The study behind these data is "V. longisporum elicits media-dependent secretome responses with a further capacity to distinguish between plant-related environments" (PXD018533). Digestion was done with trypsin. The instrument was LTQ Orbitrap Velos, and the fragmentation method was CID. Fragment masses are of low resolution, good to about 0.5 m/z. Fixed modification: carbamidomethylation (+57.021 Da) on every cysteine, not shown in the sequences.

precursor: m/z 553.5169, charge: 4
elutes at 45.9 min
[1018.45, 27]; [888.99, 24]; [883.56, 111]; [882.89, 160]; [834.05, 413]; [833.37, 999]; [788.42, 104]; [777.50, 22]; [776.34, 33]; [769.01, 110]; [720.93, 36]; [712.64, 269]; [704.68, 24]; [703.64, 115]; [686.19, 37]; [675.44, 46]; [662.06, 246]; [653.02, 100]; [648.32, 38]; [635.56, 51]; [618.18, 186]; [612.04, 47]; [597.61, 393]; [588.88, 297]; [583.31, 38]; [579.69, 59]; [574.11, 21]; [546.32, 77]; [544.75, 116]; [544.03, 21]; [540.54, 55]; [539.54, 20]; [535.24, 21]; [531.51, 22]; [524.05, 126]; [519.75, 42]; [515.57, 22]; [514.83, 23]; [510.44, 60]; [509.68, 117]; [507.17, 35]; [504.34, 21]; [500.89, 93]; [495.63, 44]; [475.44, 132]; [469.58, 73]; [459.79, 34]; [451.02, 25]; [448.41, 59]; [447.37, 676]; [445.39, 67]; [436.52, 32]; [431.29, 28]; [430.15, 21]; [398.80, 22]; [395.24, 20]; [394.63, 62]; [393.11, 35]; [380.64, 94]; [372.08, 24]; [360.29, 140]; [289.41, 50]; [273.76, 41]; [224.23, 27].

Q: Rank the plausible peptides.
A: GAHFFDITEFQDKEVSANR
Confidence: very strong, 99%

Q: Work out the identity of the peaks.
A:
360.29: y3
447.37: y4
448.41: y4 iso1
475.44: y12+++
500.89: b9-H2O++
509.68: b9++
524.05: y9++
546.32: y5
597.61: y10++
618.18: b16+++
653.02: y11-H2O++
662.06: y11++
703.64: y12-H2O++
712.64: y12++
769.01: y13++ or b13++
788.42: b7
833.37: b14++
882.89: b15++
1018.45: b9

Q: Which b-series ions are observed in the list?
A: b7, b9, b14, b15 and b16.

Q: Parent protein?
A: Peptide hydrolase (BN1708_003889, A0A0G4LRW1), residues 52 to 70; number of other genes with the same peptide: 3.

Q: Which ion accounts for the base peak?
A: The signal at m/z 833.37 corresponds to b14++, namely the first 14 residues (GAHFFDITEFQDKE), charge 2+.

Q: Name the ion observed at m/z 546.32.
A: m/z 546.32 is labelled y5, which refers to the last 5 residues (VSANR), charge 1+.